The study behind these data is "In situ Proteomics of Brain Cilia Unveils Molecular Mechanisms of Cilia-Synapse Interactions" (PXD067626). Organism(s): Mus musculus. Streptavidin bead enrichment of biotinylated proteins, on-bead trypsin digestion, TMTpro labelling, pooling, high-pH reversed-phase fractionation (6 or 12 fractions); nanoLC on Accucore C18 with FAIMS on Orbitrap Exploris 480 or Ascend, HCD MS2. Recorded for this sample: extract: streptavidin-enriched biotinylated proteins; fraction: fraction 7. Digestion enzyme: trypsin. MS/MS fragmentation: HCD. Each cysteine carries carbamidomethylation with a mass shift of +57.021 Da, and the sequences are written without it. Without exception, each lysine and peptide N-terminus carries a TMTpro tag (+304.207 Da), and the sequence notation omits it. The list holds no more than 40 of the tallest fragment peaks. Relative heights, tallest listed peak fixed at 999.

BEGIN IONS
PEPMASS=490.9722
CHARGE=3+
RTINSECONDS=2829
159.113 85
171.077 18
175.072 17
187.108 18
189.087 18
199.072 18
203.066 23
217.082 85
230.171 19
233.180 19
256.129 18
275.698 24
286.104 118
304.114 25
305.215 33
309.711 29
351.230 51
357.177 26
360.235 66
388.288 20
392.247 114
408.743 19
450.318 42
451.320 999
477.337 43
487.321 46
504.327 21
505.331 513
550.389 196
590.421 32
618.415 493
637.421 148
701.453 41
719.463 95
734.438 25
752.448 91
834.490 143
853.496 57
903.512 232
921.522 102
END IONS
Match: SIITDSVK (firm)
Elemental formula: C53[13C]14H117N11[15N]4O20
Calculated mass: 1469.8950 Da
Mass error: -0.2 ppm
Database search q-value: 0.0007
Protein match: Importin-9 (Ipo9, Q91YE6)
Residues: 459-466
Organism: Mus musculus
Neutral mass: 1469.895 Da
Order taken from the database: none
Marked peaks: 159.113: internal SV-CO | 175.072: internal DS-CO | 187.108: internal SV | 189.087: internal TD-CO | 199.072: internal TD-H2O | 203.066: internal DS | 217.082: internal TD | 275.698: y2 2+ | 286.104: internal TDS-H2O | 304.114: internal TDS | 305.215: cleaved tag | 392.247: b1 | 451.320: y1 | 477.337: a2 | 487.321: b2-H2O | 505.331: b2 | 550.389: y2 | 590.421: a3 | 618.415: b3 | 637.421: y3 | 701.453: b4-H2O | 719.463: b4 | 734.438: y4-H2O | 752.448: y4 | 834.490: b5 | 853.496: y5 | 903.512: b6-H2O | 921.522: b6